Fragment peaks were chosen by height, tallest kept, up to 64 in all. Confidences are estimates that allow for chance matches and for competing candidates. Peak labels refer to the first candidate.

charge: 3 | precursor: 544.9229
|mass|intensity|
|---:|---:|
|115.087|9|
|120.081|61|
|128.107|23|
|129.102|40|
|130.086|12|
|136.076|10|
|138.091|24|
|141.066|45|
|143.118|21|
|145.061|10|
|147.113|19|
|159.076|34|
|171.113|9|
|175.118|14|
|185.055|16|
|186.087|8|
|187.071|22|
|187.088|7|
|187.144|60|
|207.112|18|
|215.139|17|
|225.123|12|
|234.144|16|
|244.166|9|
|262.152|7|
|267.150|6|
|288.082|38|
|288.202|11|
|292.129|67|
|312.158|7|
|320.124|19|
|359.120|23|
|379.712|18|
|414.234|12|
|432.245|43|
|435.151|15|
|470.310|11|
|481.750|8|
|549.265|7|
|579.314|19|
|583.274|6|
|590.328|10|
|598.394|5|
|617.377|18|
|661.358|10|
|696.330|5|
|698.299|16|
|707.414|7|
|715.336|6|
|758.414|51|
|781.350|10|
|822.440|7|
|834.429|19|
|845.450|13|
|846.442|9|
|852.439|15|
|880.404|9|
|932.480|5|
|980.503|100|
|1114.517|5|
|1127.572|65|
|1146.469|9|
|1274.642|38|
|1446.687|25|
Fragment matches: 147.11 y1 +K; 234.14 y2 +S; 432.25 y4 +PT; 579.31 y5 +F; 707.41 y6 +K; 822.44 y7 +D; 980.50 y9 +GT; 1127.57 y10 +F; 1274.64 y11 +F; 1446.69 y12 +D[+57.0215]; 187.07 b2 +AD; 359.12 b3 +D[+57.0215]; 129.10 y1-H2O; 130.09 y1-NH3; 414.23 y4-H2O; 481.75 y9-H2O^2; 715.34 y12-NH3^2; 159.08 a2; 288.08 internal DD[+57.0215]; 292.13 internal D[+57.0215]F-CO; 320.12 internal D[+57.0215]F; 435.15 internal DD[+57.0215]F; 120.08 Imm-F
Top candidate: ADD[+57.0215]FFGTDKFPTSK [0.85]
Error: +0.1 ppm
Bonds covered: 10 of 13
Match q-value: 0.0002
Observed mass: 1631.747 Da
Residues whose order the peaks leave open: A1-D2, G6-T7, P11-T12

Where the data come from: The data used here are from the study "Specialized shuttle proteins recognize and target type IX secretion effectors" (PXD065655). The origin of the sample is Flavobacterium johnsoniae. Sample details: strain: CJ1827 (streptomycin-resistant derivative of ATCC 17061); material: cell lysate; medium: Casitone Yeast Extract (CYE); extract: anti-GFP co-immunoprecipitation after DSSO cross-linking. Proteolytic enzyme: trypsin. Source instrument: Q Exactive Plus. Note that fragments of known charge are reported as if singly charged.